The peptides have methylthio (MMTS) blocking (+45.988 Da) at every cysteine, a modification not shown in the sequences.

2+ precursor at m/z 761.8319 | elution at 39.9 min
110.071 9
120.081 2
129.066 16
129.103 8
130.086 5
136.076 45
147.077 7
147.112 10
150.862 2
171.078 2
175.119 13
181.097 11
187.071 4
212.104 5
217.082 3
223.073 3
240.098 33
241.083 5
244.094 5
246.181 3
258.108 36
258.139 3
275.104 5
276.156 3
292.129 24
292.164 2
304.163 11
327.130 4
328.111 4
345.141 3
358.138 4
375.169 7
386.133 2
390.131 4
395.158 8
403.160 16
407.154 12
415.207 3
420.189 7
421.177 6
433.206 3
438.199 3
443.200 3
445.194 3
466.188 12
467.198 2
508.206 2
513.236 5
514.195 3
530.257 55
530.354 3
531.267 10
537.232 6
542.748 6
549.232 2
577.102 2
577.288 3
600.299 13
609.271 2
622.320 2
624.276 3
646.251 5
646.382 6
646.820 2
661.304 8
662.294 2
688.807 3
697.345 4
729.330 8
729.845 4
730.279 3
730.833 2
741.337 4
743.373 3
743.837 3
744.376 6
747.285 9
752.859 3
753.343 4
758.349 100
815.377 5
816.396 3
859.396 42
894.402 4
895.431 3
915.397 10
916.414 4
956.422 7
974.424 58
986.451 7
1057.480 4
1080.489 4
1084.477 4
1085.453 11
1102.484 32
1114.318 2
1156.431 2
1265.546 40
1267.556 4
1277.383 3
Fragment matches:
m/z 175.119: y1
m/z 304.163: y2
m/z 433.206: y3
m/z 530.257: y4
m/z 661.304: y5
m/z 758.349: y6
m/z 859.396: y7
m/z 974.424: y8
m/z 1102.484: y9
m/z 1265.546: y10
m/z 258.108: b2
m/z 421.177: b3
m/z 549.232: b4
m/z 513.236: y4-NH3
m/z 956.422: y8-H2O
m/z 1084.477: y9-H2O
m/z 1085.453: y9-NH3
m/z 624.276: y10-H2O++
m/z 240.098: b2-H2O
m/z 241.083: b2-NH3
m/z 403.160: b3-H2O
m/z 646.251: b5-H2O
m/z 747.285: b6-H2O
m/z 217.082: internal DT
m/z 244.094: internal QD
m/z 292.129: internal QY
m/z 327.130: internal QDT-H2O
m/z 345.141: internal QDT
m/z 407.154: internal YQD
m/z 420.189: internal QYQ
m/z 508.206: internal YQDT
m/z 136.076: immonium Y
Top hit: EQYQDTPMPEER - firm, 99%
Modified residues: none
Molecular formula: C63H95N17O25S
Matched intensity: 66%
Cleavages seen: 10 of 11
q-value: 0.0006
Protein's organism: Rattus norvegicus
Order not fixed by the main ion series: E1-Q2

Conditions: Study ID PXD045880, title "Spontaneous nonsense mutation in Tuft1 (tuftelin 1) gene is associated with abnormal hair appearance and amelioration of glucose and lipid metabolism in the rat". The sample was prepared from Rattus norvegicus. The sample: strain: BXH6 recombinant inbred; material: liver; genotype: Tuft1 nonsense mutant. Digested with trypsin. These are HCD spectra acquired on Orbitrap Exploris 480.